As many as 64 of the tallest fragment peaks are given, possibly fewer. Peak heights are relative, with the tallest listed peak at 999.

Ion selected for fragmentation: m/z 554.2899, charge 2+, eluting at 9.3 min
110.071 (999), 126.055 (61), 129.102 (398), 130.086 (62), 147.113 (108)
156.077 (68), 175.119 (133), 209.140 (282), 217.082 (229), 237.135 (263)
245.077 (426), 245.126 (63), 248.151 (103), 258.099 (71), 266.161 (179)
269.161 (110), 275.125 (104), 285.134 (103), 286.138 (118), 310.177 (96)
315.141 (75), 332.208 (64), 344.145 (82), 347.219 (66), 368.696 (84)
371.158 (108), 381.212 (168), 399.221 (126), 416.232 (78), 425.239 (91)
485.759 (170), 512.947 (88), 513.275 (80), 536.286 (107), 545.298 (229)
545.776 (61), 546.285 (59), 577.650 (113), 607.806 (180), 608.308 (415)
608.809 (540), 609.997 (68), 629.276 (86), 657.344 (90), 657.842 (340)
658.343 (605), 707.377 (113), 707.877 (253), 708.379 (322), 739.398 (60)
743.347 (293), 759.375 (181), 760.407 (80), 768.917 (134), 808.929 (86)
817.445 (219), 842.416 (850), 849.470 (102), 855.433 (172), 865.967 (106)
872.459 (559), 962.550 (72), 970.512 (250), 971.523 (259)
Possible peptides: {"HKVGNSFYR": 0.99}
Modifications: none | Precursor mass error: +2.8 ppm | Intensity explained: 27% | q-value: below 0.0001 | Protein: Methionine aminopeptidase (map, B2UQN2) | Protein positions: 54-62
Assigned peaks:
110.071 (999) <imm. H>, 126.055 (61) <?>, 129.102 (398) <?>, 130.086 (62) <?>, 147.113 (108) <?>
156.077 (68) <?>, 175.119 (133) <y1>, 209.140 (282) <?>, 217.082 (229) <?>, 237.135 (263) <?>
245.077 (426) <?>, 245.126 (63) <?>, 248.151 (103) <b2-H2O>, 258.099 (71) <?>, 266.161 (179) <b2>
269.161 (110) <?>, 275.125 (104) <?>, 285.134 (103) <?>, 286.138 (118) <?>, 310.177 (96) <?>
315.141 (75) <?>, 332.208 (64) <?>, 344.145 (82) <?>, 347.219 (66) <b3-H2O>, 368.696 (84) <?>
371.158 (108) <?>, 381.212 (168) <?>, 399.221 (126) <?>, 416.232 (78) <?>, 425.239 (91) <?>
485.759 (170) <y8++>, 512.947 (88) <?>, 513.275 (80) <?>, 536.286 (107) <?>, 545.298 (229) <?>
545.776 (61) <p-NH3++>, 546.285 (59) <?>, 577.650 (113) <?>, 607.806 (180) <?>, 608.308 (415) <?>
608.809 (540) <?>, 609.997 (68) <?>, 629.276 (86) <?>, 657.344 (90) <?>, 657.842 (340) <?>
658.343 (605) <?>, 707.377 (113) <?>, 707.877 (253) <?>, 708.379 (322) <?>, 739.398 (60) <?>
743.347 (293) <y6>, 759.375 (181) <?>, 760.407 (80) <?>, 768.917 (134) <?>, 808.929 (86) <?>
817.445 (219) <?>, 842.416 (850) <y7>, 849.470 (102) <?>, 855.433 (172) <?>, 865.967 (106) <?>
872.459 (559) <?>, 962.550 (72) <?>, 970.512 (250) <y8>, 971.523 (259) <y8 isotope>

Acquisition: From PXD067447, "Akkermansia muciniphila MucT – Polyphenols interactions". Species sampled: Akkermansia muciniphila ATCC BAA-835. Sample details: strain: MucT (ATCC BAA-835); material: cells; medium: basal medium; treatment: vehicle control; time: 12 h. Digested with trypsin. Mass spectrometer: Orbitrap Exploris 480. Fragmentation method: HCD.